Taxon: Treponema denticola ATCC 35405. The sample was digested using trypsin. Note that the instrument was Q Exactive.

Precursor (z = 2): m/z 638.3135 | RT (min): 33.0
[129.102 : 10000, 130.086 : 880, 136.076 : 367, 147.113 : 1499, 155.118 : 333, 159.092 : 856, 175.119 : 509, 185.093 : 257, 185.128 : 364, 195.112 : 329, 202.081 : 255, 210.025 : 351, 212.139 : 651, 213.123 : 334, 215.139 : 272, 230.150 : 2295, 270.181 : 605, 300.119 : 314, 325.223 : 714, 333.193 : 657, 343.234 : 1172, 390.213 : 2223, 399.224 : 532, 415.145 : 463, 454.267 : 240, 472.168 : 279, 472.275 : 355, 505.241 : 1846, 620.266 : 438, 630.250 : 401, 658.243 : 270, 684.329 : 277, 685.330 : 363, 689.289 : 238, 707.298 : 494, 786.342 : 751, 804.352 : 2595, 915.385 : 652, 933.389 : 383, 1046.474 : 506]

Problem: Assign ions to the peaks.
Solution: 147.113 = y1, 333.193 = y2, 390.213 = y3, 505.241 = y4, 620.266 = y5, 707.298 = y6, 804.352 = y7, 933.389 = y8, 1046.474 = y9, 230.150 = b2, 343.234 = b3, 472.275 = b4, 129.102 = y1-H2O, 130.086 = y1-NH3, 689.289 = y6-H2O, 786.342 = y7-H2O, 915.385 = y8-H2O, 212.139 = b2-H2O, 213.123 = b2-NH3, 325.223 = b3-H2O, 454.267 = b4-H2O, 185.093 = int PS, 300.119 = int PSD, 415.145 = int PSDD, 472.168 = int PSDDG, 658.243 = int PSDDGW, 159.092 = imm(W)

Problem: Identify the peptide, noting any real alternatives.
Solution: TKIEPSDDGWK, probability 0.99

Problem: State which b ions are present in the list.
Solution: b2, b3 and b4.